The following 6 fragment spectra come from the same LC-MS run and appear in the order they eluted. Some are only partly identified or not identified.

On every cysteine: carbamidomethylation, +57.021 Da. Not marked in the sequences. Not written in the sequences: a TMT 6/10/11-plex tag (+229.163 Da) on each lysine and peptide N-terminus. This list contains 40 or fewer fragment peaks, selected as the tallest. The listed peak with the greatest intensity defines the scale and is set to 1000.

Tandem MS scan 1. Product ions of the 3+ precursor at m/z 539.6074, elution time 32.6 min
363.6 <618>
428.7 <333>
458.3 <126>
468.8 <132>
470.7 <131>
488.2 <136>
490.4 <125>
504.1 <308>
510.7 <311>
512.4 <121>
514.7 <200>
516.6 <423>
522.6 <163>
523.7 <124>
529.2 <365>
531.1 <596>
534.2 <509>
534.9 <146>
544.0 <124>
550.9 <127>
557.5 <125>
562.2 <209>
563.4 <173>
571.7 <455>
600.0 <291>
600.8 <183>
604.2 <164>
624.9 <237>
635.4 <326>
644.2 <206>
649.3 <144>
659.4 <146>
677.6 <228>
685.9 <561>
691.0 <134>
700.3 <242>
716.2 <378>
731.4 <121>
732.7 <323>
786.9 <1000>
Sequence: none found

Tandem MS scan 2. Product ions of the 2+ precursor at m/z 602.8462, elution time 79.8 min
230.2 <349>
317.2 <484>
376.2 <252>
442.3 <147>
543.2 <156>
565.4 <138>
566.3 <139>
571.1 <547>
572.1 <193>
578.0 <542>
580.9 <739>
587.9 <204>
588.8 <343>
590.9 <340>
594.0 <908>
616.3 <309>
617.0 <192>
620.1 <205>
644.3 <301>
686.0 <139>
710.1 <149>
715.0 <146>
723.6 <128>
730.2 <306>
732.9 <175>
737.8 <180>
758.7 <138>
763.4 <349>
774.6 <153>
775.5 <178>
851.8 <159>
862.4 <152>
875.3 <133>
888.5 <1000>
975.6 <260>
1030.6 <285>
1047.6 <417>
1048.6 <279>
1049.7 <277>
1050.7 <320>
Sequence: SPFTTPIGR, moderate, 75%
Ions assigned: y8 888.5 | precursor-H2O++ 594.0 | b1 317.2 | b5 763.4 | y6 644.3 | b8 1030.6 | y5 or b3-H2O 543.2 | y4 442.3

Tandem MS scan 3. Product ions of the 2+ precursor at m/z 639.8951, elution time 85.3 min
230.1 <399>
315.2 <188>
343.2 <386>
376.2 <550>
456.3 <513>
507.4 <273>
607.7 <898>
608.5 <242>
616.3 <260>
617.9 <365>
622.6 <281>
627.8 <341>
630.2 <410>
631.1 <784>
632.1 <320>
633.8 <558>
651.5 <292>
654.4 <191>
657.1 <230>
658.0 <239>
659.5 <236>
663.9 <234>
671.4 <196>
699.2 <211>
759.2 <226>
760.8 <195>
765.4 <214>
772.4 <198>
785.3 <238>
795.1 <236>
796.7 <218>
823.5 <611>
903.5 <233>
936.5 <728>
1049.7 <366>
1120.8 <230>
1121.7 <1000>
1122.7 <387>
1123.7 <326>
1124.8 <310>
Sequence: LLSQTMK, moderate, 65%
Ions assigned: precursor-H2O++ 631.1 | y6 936.5 | y5 823.5 | y1 376.2 | b2 456.3 | b1 343.2 | y2 507.4 | b6 903.5 | b5 772.4 | b4 671.4 | b4-NH3 654.4 | a1 315.2

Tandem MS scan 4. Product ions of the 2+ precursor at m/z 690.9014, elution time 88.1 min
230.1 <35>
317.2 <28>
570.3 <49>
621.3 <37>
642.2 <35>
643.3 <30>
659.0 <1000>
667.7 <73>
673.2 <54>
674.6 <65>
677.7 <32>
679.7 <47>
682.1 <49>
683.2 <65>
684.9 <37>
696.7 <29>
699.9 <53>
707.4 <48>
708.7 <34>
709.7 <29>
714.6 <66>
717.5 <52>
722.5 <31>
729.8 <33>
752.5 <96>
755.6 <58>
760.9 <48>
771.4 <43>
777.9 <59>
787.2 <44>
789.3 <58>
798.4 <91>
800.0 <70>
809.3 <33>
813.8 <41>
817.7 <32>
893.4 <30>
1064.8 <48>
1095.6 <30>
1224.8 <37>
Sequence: no peptide assigned

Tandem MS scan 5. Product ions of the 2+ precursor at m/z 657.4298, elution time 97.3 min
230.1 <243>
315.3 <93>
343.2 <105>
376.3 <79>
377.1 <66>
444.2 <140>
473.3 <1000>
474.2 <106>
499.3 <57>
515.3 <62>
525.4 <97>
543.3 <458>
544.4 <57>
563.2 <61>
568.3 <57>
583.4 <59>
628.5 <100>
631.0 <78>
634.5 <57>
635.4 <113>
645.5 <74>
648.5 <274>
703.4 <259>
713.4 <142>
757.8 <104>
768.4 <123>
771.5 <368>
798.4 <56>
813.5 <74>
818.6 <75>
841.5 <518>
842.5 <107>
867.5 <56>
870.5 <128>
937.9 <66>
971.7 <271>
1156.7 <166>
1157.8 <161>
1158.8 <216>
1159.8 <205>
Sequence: none found

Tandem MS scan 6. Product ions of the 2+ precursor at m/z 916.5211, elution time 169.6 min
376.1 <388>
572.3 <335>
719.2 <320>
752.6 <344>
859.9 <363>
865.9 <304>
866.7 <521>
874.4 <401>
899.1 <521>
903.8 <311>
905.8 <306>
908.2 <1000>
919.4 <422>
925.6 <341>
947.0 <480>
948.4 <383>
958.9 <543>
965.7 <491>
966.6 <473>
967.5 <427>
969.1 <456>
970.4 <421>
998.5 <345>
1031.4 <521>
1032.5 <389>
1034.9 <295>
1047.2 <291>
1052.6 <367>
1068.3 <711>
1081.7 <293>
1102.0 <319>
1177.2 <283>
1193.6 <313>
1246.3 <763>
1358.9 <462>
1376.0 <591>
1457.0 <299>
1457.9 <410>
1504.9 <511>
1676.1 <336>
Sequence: VENFFTLYNVK, very high, 99%
From protein: Trafficking protein particle complex subunit 10 (TRAPPC10, P48553)
Ions assigned: b5 866.7 | y6 966.6 | y1 376.1 | y4 752.6 | b3 572.3 | b4 719.2 | b10 1457.0

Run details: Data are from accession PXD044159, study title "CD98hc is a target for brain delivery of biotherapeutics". The sample comes from Homo sapiens. Cleavage enzyme: trypsin. MS instrument: Orbitrap Fusion | fragmentation: CID. Fragment masses are of low resolution, good to about 0.5 m/z.